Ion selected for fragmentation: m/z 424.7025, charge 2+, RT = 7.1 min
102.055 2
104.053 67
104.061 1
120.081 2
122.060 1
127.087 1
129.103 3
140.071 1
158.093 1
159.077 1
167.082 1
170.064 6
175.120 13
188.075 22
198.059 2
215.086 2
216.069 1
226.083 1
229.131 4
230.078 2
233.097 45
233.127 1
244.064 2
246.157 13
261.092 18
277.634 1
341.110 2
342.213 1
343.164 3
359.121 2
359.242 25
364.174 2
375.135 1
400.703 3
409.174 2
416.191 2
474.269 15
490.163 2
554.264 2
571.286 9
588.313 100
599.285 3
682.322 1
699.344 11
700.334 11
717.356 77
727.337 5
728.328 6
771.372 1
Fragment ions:
175.120: y1
246.157: y2
359.242: y3
474.269: y4
588.313: y5
717.356: y6
261.092: b2
375.135: b3
490.163: b4
158.093: y1-NH3
229.131: y2-NH3
342.213: y3-NH3
571.286: y5-NH3
699.344: y6-H2O
700.334: y6-NH3
233.097: a2
416.191: prec-NH3++
230.078: int ND
341.110: int END-H2O
343.164: int NDI
359.121: int END
102.055: imm(E)
104.053: imm(M)
Match: MENDIAR
How sure: 0.99
Modified residues: none; Formula: C33H57N11O13S; Calculated mass: 847.3858 Da; Matched intensity: 85%; Bond coverage: 6 of 6; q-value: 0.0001; Stretches of unproven order: none

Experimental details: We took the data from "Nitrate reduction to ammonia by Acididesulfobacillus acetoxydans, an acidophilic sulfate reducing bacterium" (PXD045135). Source species: Acididesulfobacillus acetoxydans. Protease used: trypsin. Acquired on Orbitrap Exploris 480 with HCD.